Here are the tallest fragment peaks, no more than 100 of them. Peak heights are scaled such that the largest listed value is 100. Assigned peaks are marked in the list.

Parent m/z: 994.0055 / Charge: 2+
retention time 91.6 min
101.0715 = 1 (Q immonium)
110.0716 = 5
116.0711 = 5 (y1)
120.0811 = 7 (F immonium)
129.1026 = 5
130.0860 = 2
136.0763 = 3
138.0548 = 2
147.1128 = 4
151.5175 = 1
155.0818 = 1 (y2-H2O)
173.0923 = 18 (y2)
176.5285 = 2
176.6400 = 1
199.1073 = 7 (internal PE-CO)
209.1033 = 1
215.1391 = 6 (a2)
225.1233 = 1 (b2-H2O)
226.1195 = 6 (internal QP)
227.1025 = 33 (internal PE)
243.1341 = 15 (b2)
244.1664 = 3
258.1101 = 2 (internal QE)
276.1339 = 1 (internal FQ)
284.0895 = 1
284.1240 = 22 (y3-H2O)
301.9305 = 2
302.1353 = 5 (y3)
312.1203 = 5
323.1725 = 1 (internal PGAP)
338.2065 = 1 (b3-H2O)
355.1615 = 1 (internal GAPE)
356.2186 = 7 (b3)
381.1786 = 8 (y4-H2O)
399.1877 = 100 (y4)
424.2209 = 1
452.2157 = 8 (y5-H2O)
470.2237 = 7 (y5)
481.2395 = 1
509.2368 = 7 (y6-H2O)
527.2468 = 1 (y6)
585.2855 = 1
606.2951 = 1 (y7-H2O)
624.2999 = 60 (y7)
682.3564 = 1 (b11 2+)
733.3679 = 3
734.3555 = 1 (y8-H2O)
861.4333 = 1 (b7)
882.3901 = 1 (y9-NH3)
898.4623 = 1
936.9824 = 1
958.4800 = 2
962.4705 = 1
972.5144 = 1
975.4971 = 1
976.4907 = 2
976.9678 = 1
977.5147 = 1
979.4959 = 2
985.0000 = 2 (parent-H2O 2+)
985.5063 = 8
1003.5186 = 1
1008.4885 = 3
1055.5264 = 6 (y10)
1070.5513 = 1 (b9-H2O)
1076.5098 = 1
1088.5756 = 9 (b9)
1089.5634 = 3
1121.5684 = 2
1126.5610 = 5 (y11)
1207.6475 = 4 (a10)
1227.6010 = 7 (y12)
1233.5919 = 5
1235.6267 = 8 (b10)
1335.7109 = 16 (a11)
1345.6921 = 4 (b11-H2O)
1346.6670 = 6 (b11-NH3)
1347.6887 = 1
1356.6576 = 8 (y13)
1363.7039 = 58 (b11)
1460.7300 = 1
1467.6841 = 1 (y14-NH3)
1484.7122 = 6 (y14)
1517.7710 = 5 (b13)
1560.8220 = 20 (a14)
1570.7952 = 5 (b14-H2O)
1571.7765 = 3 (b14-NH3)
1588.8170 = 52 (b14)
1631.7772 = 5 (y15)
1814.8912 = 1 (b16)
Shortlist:
  ELIFQETARFQPGAPEGP [very strong]
Modified residues: none
Precursor error: +5.9 ppm
Share of listed intensity explained: 87%
Bond coverage: 16 of 17
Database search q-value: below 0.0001
Taxon: Mus musculus
Observed mass: 1985.996 Da

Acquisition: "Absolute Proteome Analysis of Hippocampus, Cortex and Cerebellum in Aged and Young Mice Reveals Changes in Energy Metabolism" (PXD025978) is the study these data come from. Sample from Mus musculus. Recorded for this sample: strain: C57BL/10J; extract: SDS lysate, MED FASP LysC and trypsin digest. The protease used was trypsin. Acquired on Q Exactive HF with HCD.